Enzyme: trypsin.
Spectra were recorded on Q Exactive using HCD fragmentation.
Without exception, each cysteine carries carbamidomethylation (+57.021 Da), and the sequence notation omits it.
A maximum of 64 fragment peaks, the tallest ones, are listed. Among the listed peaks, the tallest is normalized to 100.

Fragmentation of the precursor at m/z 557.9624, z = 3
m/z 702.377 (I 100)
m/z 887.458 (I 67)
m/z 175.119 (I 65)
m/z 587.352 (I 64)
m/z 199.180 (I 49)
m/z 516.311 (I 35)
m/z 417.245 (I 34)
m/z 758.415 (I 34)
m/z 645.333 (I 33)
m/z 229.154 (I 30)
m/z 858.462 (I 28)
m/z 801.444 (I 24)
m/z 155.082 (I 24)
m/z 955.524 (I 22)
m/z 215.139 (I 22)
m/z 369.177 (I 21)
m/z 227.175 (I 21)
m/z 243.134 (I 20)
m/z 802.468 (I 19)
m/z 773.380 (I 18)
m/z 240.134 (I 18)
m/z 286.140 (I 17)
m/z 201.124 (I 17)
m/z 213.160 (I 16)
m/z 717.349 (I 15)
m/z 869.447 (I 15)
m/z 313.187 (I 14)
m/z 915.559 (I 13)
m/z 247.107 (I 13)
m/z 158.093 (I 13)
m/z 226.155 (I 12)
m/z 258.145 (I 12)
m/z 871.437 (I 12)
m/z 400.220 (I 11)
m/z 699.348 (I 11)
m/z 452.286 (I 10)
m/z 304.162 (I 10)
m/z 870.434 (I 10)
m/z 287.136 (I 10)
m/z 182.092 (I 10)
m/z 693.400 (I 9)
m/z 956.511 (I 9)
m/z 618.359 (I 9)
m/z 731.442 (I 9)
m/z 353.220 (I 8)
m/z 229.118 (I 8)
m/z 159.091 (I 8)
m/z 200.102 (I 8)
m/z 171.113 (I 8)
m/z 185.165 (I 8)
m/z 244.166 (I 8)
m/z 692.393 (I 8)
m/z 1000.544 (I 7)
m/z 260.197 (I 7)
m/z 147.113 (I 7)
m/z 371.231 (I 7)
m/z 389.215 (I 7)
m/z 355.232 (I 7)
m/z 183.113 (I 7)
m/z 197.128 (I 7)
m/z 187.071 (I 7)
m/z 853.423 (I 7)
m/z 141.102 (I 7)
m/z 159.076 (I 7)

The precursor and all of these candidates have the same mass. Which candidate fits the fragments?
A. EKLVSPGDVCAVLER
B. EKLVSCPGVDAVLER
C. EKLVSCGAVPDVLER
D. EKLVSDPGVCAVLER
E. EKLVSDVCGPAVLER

B
How many b and y ions match? 7 for A, 13 for B, 8 for C, 8 for D and 8 for E.

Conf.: very strong
What each peak is: 702.377: y6, 175.119: y1, 587.352: y5, 516.311: y4, 417.245: y3, 858.462: y8, 801.444: y7, 155.082: internal-PG, 955.524: y9, 215.139: internal-LE-CO, 369.177: internal-PGVD, 243.134: internal-LE, 240.134: b2-H2O, 286.140: internal-VDA, 213.160: internal-LV, 717.349: b6, 158.093: y1-NH3, 258.145: b2, 871.437: b8, 400.220: y3-NH3, 699.348: b6-H2O, 452.286: b4-H2O, 304.162: y2, 287.136: y2-NH3, 353.220: b3-H2O, 171.113: internal-AV, 185.165: internal-LV-CO, 371.231: b3, 187.071: internal-DA, 853.423: b8-H2O, 159.076: internal-DA-CO